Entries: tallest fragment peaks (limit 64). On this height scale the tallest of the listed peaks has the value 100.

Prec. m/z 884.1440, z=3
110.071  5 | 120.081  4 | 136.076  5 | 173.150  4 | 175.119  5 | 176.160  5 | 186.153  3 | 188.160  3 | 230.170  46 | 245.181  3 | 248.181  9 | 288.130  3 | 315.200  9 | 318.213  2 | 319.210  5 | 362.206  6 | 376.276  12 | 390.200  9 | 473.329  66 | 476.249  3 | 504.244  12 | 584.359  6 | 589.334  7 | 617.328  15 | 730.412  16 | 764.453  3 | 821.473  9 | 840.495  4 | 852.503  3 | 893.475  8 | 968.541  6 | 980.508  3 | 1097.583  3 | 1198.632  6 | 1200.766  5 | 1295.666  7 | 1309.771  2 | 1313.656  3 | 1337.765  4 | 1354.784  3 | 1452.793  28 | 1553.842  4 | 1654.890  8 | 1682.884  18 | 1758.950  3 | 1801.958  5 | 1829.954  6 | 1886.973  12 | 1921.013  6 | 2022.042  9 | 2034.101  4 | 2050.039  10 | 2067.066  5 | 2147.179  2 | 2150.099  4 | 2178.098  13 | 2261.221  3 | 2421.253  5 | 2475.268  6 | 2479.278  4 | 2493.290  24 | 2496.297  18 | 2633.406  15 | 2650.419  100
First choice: [+229.1629]-C[+57.0215]NLLYSK[+229.1629]DTEFGYQPK[+229.1629] (99%)
PTMs: a TMT 6/10/11-plex tag on the N-terminus, carbamidomethylation on C1, a TMT 6/10/11-plex tag on K7 and a TMT 6/10/11-plex tag on K16
Molecular formula: C112[13C]12H191N24[15N]3O34S
Calculated mass: 2649.4081 Da
Error: +0.8 ppm
Matched intensity: 75%
Order not shown by the fragments: none
Peak assignments: 376.276 [y1], 473.329 [y2], 764.453 [y4], 821.473 [y5], 968.541 [y6], 1097.583 [y7], 1198.632 [y8], 1313.656 [y9], 1921.013 [y12], 2034.101 [y13], 2147.179 [y14], 2261.221 [y15], 390.200 [b1], 504.244 [b2], 617.328 [b3], 730.412 [b4], 893.475 [b5], 980.508 [b6], 1337.765 [b7], 1452.793 [b8], 1553.842 [b9], 1682.884 [b10], 1829.954 [b11], 1886.973 [b12], 2050.039 [b13], 2178.098 [b14], 584.359 [y3-NH3], 362.206 [a1], 476.249 [a2], 589.334 [a3], 1309.771 [a7], 1654.890 [a10], 1801.958 [a11], 2022.042 [a13], 2150.099 [a14], 2650.419 [p], 120.081 [imm F], 136.076 [imm Y], 230.170 [cleaved tag]

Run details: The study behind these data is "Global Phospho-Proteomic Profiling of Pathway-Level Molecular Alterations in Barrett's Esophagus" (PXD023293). Sample origin: Homo sapiens. Sample details: material: esophageal biopsy; multiplexed: Barrett's esophagus, paired adjacent normal and non-Barrett's control biopsies. Proteolysis: trypsin. Tandem mass spectra were obtained on Q Exactive HF-X. Multiply charged fragments may be listed at their singly charged m/z, since the data were charge-deconvoluted.